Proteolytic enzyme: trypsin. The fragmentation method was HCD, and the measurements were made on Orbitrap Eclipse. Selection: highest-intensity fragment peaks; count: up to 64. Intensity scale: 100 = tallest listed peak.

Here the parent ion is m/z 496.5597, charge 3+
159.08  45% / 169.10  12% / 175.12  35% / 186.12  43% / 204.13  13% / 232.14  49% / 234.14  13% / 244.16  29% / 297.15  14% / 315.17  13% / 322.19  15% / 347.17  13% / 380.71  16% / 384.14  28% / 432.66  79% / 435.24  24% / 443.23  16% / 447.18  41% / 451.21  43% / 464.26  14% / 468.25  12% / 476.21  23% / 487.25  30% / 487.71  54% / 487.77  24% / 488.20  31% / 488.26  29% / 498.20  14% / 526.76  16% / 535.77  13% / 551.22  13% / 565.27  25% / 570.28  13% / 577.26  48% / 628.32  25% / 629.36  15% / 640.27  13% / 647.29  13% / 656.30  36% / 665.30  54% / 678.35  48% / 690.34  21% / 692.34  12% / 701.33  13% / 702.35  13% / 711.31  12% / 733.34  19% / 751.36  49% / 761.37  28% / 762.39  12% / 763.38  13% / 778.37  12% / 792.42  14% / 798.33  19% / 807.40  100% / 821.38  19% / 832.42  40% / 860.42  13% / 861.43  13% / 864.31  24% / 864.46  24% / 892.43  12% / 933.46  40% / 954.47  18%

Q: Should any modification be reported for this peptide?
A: No, there is none to report.

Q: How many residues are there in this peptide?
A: The peptide has 15 residues.

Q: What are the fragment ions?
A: 665.30 = y13^2; 232.14 = y2; 577.26 = y5; 159.08 = b2; 832.42 = y8; 933.46 = y9; 656.30 = y13-18^2; 175.12 = y1; 761.37 = y7; 476.21 = y4; 690.34 = y6; 798.33 = b9; 526.76 = y10-18^2; 535.77 = y10^2; 570.28 = y11-18^2; 347.17 = y3

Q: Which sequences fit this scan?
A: {"SAGDSHTAALTEDGR": 0.99}

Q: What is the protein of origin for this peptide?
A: Regulator of chromosome condensation (Rcc1, A0A9J7JUE9), residues 171 to 185.

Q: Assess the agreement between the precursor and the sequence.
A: Compared with the calculated m/z (496.5622), the error amounts to -5.1 ppm.

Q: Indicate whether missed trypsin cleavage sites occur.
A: No site was missed.